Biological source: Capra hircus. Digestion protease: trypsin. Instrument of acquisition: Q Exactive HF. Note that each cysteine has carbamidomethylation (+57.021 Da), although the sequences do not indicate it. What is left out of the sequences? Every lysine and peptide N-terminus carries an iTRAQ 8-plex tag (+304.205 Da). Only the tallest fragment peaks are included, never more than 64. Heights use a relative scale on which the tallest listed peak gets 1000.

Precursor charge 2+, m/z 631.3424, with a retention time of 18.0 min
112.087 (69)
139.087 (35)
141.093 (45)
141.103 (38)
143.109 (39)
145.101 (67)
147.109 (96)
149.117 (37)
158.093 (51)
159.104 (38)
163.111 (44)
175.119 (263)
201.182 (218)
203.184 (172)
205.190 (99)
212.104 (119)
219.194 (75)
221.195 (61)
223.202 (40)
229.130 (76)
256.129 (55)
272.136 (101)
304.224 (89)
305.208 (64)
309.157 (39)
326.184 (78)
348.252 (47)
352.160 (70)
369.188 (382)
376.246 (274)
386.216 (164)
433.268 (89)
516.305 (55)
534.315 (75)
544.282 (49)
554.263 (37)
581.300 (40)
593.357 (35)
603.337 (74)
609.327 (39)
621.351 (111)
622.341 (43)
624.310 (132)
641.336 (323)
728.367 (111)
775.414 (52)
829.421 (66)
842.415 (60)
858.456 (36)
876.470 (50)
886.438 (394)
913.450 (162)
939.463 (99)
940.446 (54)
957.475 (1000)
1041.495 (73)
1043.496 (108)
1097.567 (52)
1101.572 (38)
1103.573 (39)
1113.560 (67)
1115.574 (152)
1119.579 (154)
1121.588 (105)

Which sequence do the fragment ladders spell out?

With m/z 631.3424 and charge 2+, the precursor has a neutral mass of 1260.670 Da.

Starting from water plus a proton (19.018), the y series reads from the C-terminus:
y1 175.119: +156.101 = R
y3 386.216: +211.097 = possibly N + P
y5 544.282: +158.066 = possibly A + S, or G + T
y6 641.336: +97.054 = P
y7 728.367: +87.031 = S
y8 829.421: +101.054 = T
y9 886.438: +57.017 = G
Intact peptide (MH+) less the final y ion: 375.24 = A with the terminal +304.21

The b series goes from the N-terminus, and its starting value is a proton (1.007):
b1 376.246: +375.239 = A with the terminal +304.21
b2 433.268: +57.022 = G
b3 534.315: +101.047 = T
b4 621.351: +87.036 = S
b6 775.414: +154.063 = possibly G + P
b7 876.470: +101.056 = T
From: last b ion; to: whole peptide (MH+ - H2O); difference: 367.20 = an unassigned stretch

Joining the ladders at b 775.414 and y 544.282: 57.01 = G

That gives AGTSPGT(211.097 Da)R; these steps do not settle the rest.

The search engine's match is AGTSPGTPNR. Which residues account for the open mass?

211.097: PN, 211.096 by calculation
Whole peptide: calculated 1260.673 Da, measured 1260.670.

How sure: near certain
Matched peaks:
y1	175.12
y3	386.22
y5	544.28
y6	641.34
y7	728.37
y8	829.42
y9	886.44
b1	376.25
b2	433.27
b3	534.32
b4	621.35
b6	775.41
b7	876.47
y1-NH3	158.09
y2-NH3	272.14
y3-NH3	369.19
y6-NH3	624.31
b3-H2O	516.31
b4-H2O	603.34
b7-H2O	858.46
a1	348.25
a4	593.36
parent-H2O(2+)	622.34
internal-PN	212.10
internal-PGT	256.13
Imm-R-NH3	112.09